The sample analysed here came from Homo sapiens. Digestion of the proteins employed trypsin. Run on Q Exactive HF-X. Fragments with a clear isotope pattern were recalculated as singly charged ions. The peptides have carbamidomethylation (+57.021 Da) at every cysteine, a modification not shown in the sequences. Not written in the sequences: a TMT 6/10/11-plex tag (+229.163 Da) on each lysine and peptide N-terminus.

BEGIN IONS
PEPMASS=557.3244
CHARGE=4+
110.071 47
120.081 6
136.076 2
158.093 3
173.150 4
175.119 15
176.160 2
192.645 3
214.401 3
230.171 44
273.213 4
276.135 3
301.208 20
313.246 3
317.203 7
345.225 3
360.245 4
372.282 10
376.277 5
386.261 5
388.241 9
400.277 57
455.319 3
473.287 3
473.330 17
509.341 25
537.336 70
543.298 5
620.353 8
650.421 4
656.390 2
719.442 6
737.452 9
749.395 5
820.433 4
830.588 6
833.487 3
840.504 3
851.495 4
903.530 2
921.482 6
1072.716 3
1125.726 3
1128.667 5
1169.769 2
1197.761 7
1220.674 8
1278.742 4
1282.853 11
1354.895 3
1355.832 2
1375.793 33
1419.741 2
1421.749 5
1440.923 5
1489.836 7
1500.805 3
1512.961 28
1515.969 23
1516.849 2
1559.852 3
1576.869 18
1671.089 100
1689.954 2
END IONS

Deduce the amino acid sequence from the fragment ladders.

The uncharged mass of the precursor at m/z 557.3244 (4+) is 2225.268 Da.

The y-ion series, read from the C-terminus, with a start of 19.018 (water plus a proton):
y1 175.119: +156.101 = R
y3 345.225: +170.106 = a gap consistent with A + V, or G + L/I
y4 473.287: +128.062 = Q
y5 620.353: +147.066 = F
y6 749.395: +129.042 = E
y7 820.433: +71.038 = A
y8 921.482: +101.049 = T
y9 1278.742: +357.260 = K(+229.16)
y10 1375.793: +97.051 = P
y11 1489.836: +114.043 = N
y12 1576.869: +87.033 = S
y13 1689.954: +113.085 = L/I
What is left from the last y ion to MH+: 536.32 = residues left unassigned

Take a proton (1.007) as the start and read the b series from the N-terminus:
b1 301.208: +300.201 = A with the terminal +229.16
b2 400.277: +99.069 = V
b3 537.336: +137.059 = H
b4 650.421: +113.085 = L/I
b5 737.452: +87.031 = S
b6 851.495: +114.043 = N

Together the steps give AVHLSNPKTAEFQ<gap 170.106>R, with each open stretch written as its mass. Each L may be isoleucine.

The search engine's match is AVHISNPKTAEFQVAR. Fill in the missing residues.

Gap 170.106 -> VA (170.106)
The whole peptide comes to 2225.269 Da, against 2225.268 measured.

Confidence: 99%
Ions assigned: 537.336 b3 | 400.277 b2 | 110.071 Imm-H | 230.171 tag ion | 1375.793 y10 | 509.341 a3 | 301.208 b1 | 1576.869 y12 | 175.119 y1 | 372.282 a2 | 737.452 b5 | 620.353 y5 | 1489.836 y11 | 120.081 Imm-F | 921.482 y8 | 719.442 b5-H2O | 749.395 y6 | 650.421 b4 | 273.213 a1 | 820.433 y7 | 851.495 b6 | 1278.742 y9 | 455.319 internal-PK | 345.225 y3 | 276.135 internal-FQ | 158.093 y1-NH3 | 1559.852 y12-NH3 | 833.487 b6-H2O | 473.287 y4 | 1689.954 y13 | 656.390 internal-SNPK